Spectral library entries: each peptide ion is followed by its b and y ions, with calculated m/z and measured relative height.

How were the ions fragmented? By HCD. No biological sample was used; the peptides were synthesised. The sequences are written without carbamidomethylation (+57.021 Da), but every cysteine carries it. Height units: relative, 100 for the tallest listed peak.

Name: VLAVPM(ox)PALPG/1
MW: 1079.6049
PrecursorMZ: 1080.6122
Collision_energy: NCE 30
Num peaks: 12
173.092 26 y2
213.160 31 b2
284.197 94 b3
286.176 13 y3
383.265 17 b4
454.266 100 y5
480.318 9 b5
627.353 17 b6
698.354 94 y7
795.443 11 b8
797.423 4 y8
908.527 23 b9

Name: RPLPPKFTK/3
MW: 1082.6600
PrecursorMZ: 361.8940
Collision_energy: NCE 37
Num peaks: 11
147.113 14 y1
232.653 1 b4++
248.160 15 y2
254.161 37 b2
367.245 100 b3
395.229 16 y3
523.324 5 y4
561.351 1 b5
620.377 7 y5
689.446 2 b6
717.429 3 y6

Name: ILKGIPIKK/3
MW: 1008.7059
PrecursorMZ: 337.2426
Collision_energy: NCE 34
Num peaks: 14
147.113 56 y1
227.175 10 b2
243.176 28 y4++
275.208 93 y2
355.270 4 b3
388.292 29 y3
392.276 10 y7++
412.292 26 b4
448.818 3 y8++
485.345 100 y4
525.376 7 b5
598.429 3 y5
655.450 39 y6
783.545 7 y7

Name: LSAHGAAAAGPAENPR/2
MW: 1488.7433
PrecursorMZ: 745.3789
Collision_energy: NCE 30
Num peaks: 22
201.123 1 b2
272.172 12 y2
386.215 9 y3
409.219 32 b4
466.241 18 b5
537.278 31 b6
608.315 27 b7
609.802 84 y13++
645.321 22 y14++
679.352 24 b8
683.347 15 y6
688.837 19 y15++
740.369 52 y7
750.389 23 b9
807.411 8 b10
811.406 48 y8
882.443 50 y9
953.480 61 y10
1024.517 30 y11
1081.538 100 y12
1104.543 5 b13
1218.586 9 b14

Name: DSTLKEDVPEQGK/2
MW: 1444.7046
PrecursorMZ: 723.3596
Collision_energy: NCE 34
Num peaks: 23
147.113 12 y1
203.066 5 b2
204.134 37 y2
304.114 20 b3
332.193 27 y3
417.198 7 b4
461.235 6 y4
515.264 17 y9++
545.293 3 b5
558.288 100 y5
571.806 6 y10++
622.330 6 y11++
657.357 22 y6
665.846 8 y12++
674.336 11 b6
772.384 14 y7
789.362 21 b7
888.431 19 b8
901.426 28 y8
1029.521 20 y9
1114.526 3 b10
1142.605 4 y10
1242.585 1 b11

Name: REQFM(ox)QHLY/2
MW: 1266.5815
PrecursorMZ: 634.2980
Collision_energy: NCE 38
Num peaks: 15
182.081 11 y1
281.143 5 b4++
286.151 8 b2
295.165 14 y2
354.660 21 b5++
414.210 24 b3
418.690 2 b6++
432.224 21 y3
487.219 41 b7++
543.761 6 b8++
560.283 5 y4
561.278 52 b4
708.313 54 b5
836.372 100 b6
973.431 16 b7

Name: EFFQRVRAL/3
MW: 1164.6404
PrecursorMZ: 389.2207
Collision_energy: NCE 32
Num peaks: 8
132.102 5 y1
203.139 2 y2
307.708 11 y5++
359.240 4 y3
371.738 47 y6++
445.272 100 y7++
458.309 9 y4
518.806 14 y8++

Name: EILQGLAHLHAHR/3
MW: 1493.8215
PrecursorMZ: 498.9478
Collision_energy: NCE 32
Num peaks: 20
175.119 24 y1
243.134 24 b2
260.641 2 y4++
312.178 8 y2
317.183 2 y5++
356.218 2 b3
383.215 20 y3
385.712 24 y6++
421.231 21 y7++
477.773 9 y8++
506.283 100 y9++
520.274 45 y4
570.313 27 y10++
626.855 60 y11++
633.358 33 y5
683.397 1 y12++
770.417 18 y6
841.454 12 y7
954.538 1 y8
1011.560 9 y9